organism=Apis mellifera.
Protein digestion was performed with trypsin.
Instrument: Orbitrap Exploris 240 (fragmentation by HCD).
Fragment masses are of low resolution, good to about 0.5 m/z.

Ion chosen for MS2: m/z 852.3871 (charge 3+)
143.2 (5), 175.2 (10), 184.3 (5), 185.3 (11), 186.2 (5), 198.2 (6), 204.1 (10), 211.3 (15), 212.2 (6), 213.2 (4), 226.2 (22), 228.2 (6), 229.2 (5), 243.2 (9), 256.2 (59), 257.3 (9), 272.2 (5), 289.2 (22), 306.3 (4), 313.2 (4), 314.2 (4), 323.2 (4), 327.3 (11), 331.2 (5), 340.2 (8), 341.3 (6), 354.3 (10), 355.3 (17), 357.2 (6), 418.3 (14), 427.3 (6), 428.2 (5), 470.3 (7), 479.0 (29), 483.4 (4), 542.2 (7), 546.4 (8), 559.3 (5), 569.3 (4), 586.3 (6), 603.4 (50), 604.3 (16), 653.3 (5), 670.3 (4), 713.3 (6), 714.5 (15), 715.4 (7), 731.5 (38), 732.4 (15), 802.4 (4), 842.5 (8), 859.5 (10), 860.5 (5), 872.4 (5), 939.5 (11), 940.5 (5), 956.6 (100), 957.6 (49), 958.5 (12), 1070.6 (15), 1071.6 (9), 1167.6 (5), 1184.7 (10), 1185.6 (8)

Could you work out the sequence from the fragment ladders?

The uncharged mass of the precursor at m/z 852.3871 (3+) is 2554.139 Da.

y fragments, read from the C-terminus, starting with one water and one proton (19.018):
y1 175.2: +156.2 = R
y2 289.2: +114.0 = N
y3 418.3: +129.1 = E
y4 546.4: +128.1 = K/Q
y5 603.4: +57.0 = G
y6 731.5: +128.1 = K/Q
y7 859.5: +128.0 = K/Q
y8 956.6: +97.1 = P
y9 1070.6: +114.0 = N
y10 1184.7: +114.1 = N
Step from the last y ion to MH+: 1370.4 = unidentified residues

Starting from a proton (1.007), the b series reads from the N-terminus:
b2 143.2: +142.2 = possibly A + A
b3 256.2: +113.0 = L/I
b4 355.3: +99.1 = V
b5 483.4: +128.1 = K/Q

Joining the ladders at b 483.4 and y 1184.7: 888.1 = unidentified residues

Sequence with mass gaps: (142.2 Da)LV(K/Q)(888.1 Da)NNP(K/Q)(K/Q)G(K/Q)ENR. Read L as L or I.

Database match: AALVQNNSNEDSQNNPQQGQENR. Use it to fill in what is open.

AA accounts for the 142.2 gap (calc. 142.074).
NNSNEDSQ accounts for the 888.1 gap (calc. 888.321).
The whole peptide comes to 2554.139 Da, against 2554.139 measured.

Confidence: secure
Identified fragments: b2 = 143.2 | y1 = 175.2 | a3 = 228.2 | b3 = 256.2 | y2-NH3 = 272.2 | y2 = 289.2 | a4 = 327.3 | b4 = 355.3 | y3 = 418.3 | y8++ = 479.0 | b5 = 483.4 | y4 = 546.4 | y5 = 603.4 | y5 iso1 = 604.3 | y6-H2O = 713.3 | y6-NH3 = 714.5 | y6-NH3 iso1 = 715.4 | y6 = 731.5 | y6 iso1 = 732.4 | y7-NH3 = 842.5 | y7 = 859.5 | y7 iso1 = 860.5 | y8-NH3 = 939.5 | y8-NH3 iso1 = 940.5 | y8 = 956.6 | y8 iso1 = 957.6 | y9 = 1070.6 | y9 iso1 = 1071.6 | y10-NH3 = 1167.6 | y10 = 1184.7 | y10 iso1 = 1185.6